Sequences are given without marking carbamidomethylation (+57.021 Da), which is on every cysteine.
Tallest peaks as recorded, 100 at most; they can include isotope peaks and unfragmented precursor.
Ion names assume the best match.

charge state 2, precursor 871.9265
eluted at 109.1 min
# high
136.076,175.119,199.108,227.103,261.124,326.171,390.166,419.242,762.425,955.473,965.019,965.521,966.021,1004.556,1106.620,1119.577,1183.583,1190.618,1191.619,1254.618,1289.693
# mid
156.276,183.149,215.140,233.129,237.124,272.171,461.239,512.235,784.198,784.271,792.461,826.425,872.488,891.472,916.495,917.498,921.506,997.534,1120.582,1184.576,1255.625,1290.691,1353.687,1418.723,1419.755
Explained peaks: 175.119 is y1, 272.171 is y2, 419.242 is y3, 826.425 is y6, 955.473 is y7, 1183.583 is y9, 1254.618 is y10, 1353.687 is y11, 261.124 is b2, 390.166 is b3, 891.472 is y7-64, 1004.556 is y8-64, 1119.577 is y9-64, 1190.618 is y10-64, 1289.693 is y11-64, 1418.723 is y12-64, 233.129 is a2, 326.171 is internal-PEV, 512.235 is internal-PEVAD, 136.076 is Y immonium, 1120.582 is y9-64 iso1, 1191.619 is y10-64 iso1, 1255.625 is y10 iso1, 1290.691 is y11-64 iso1
Peptide call: YPEVADLEFLM[Oxidation]FPR, 99%
Theoretical neutral mass: 1741.8385 Da
Intensity explained: 63%
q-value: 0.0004
Protein's organism: Cajanus cajan
Observed mass: 1741.838 Da

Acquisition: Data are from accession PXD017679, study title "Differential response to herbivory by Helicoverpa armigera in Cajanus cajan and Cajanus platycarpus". The material is from Cajanus cajan. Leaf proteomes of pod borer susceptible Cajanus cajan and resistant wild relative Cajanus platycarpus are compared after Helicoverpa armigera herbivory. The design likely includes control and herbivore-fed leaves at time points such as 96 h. Recorded for this sample: material: leaf. Peptides were produced with trypsin as the protease. The experiment used Q Exactive HF as its mass spectrometer.